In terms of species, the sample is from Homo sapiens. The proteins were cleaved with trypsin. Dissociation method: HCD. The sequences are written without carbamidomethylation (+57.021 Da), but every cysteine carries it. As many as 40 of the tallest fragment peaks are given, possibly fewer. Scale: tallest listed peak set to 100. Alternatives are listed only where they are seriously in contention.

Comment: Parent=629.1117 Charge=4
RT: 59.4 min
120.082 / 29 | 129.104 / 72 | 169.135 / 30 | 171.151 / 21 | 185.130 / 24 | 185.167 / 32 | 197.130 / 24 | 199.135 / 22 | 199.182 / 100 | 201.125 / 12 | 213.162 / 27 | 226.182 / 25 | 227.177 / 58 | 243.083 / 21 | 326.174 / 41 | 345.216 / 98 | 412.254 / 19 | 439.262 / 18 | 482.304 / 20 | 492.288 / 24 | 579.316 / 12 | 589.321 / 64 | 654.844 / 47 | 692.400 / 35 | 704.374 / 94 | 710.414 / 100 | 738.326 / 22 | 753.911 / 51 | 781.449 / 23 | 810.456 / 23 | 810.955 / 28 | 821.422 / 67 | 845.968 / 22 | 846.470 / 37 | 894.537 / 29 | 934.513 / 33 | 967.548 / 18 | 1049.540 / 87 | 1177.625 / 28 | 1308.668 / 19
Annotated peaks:
b7+	710.414
a2+	199.182
y3+	345.216
y12++	704.374
y9+	1049.540
y1-H2O+	129.104
y7+	821.422
y10++	589.321
b2+	227.177
y13++	753.911
y11++	654.844
int(PVE)	326.174
y15++ iso1	846.470
b7-H2O+	692.400
y8+	934.513
int(LV-CO)	185.167
int(PV-CO)	169.135
immonium F	120.082
b9+	894.537
y10+	1177.625
y14++ iso1	810.955
int(LV)	213.162
int(LA)	185.130
y4+	492.288
int(PV)	197.130
y14++	810.456
b15-H2O++	781.449
y15++	845.968
b5+	482.304
y11+	1308.668
int(PVEL)	439.262
int(LS)	201.125
Possible sequences:
* ILASPVELALVVMKDLSQNFPTK 99%
Molecular formula: C115H193N27O33S
Theoretical neutral mass: 2512.3975 Da
Precursor error: +8.0 ppm
Share of listed intensity explained: 90%
Species: Homo sapiens
Precursor neutral mass: 2512.418 Da
Order taken from the database: A3-P5, V6-E7, S17-N19, P21-K23